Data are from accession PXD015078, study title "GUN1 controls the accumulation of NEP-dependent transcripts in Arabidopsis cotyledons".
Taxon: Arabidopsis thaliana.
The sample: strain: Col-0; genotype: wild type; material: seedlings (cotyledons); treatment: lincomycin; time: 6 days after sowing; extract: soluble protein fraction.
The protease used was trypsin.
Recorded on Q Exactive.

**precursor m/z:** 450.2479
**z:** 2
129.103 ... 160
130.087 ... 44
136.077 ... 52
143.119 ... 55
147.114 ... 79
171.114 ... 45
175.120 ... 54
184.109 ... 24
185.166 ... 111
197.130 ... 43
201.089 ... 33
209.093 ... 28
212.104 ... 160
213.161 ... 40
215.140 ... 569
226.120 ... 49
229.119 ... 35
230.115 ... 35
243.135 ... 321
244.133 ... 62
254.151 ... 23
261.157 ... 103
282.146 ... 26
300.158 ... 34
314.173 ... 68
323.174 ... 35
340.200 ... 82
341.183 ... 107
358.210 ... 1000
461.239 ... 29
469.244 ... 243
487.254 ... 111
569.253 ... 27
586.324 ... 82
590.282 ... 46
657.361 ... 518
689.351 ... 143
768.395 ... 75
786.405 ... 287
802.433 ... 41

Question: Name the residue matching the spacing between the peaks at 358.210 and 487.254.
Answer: The two peaks differ by 129.044; this matches glutamate (E), residue mass 129.043.

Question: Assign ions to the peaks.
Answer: 147.114 y1 +K; 261.157 y2 +N; 358.210 y3 +P; 487.254 y4 +E; 244.133 y4++; 586.324 y5 +V; 657.361 y6 +A; 786.405 y7 +E; 243.135 b2 +IE; 314.173 b3 +A; 129.103 y1-H2O; 130.087 y1-NH3; 340.200 y3-H2O; 341.183 y3-NH3; 469.244 y4-H2O; 768.395 y7-H2O; 215.140 a2; 143.119 AV-CO internal; 171.114 AV internal; 184.109 PN-CO internal; 201.089 EA internal; 212.104 PN internal; 229.119 VE internal; 282.146 EAV-H2O internal; 300.158 EAV internal

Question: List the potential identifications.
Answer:
1. IEAVEPNK [0.99]

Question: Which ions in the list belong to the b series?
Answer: b2 and b3.

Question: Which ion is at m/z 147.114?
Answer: The peak at m/z 147.114 comes from y1, that is, the last residue (K), charge 1+.

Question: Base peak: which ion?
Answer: The peak at m/z 358.210 comes from y3, that is, the last 3 residues (PNK), charge 1+.